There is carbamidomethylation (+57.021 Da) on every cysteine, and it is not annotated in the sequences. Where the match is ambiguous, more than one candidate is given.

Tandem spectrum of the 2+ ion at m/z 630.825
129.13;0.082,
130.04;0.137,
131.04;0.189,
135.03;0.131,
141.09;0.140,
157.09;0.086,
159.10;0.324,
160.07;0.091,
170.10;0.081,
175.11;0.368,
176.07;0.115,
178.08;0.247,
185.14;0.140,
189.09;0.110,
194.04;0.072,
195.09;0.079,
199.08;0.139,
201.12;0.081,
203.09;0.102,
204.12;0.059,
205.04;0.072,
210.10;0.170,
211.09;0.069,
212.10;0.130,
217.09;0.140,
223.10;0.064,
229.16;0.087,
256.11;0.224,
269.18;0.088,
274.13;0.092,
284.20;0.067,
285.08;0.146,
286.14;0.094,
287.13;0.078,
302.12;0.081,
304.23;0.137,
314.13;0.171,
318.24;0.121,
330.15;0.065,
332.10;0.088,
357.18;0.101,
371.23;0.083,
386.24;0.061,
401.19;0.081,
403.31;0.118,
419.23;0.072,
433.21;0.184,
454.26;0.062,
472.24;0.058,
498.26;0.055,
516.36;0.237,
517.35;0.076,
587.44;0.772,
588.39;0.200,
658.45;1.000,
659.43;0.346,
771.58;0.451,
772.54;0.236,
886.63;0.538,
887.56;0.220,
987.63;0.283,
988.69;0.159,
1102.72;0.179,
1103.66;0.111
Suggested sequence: ASDTDLAVLAER 0.99
Chemical formula: C52H89N15O21; Theoretical neutral mass: 1259.6357 Da; Matched intensity: 60%; Cleavages seen: 8 of 11; Order not fixed by the main ion series: A1-S2, V8-A10
Peak labels: a_2 131.04 | b_2-H2O 141.09 | y_1-H2O 157.09 | b_2 159.10 | y_1 175.11 | b_3-H2O 256.11 | b_3 274.13 | y_2 304.23 | y_6++ 330.15 | b_4-H2O or y_3-H2O 357.18 | y_7++ 386.24 | b_5-H2O 472.24 | y_5 587.44 | y_5 13C 588.39 | y_6 658.45 | y_6 13C 659.43 | y_7 771.58 | y_7 13C 772.54 | y_8 886.63 | y_8 13C 887.56 | y_9 987.63 | y_9 13C 988.69 | y_10 1102.72 | y_10 13C 1103.66

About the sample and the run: For digestion, trypsin was used. Tandem mass spectra were obtained by HCD. Fragment masses are of low resolution, good to about 0.5 m/z.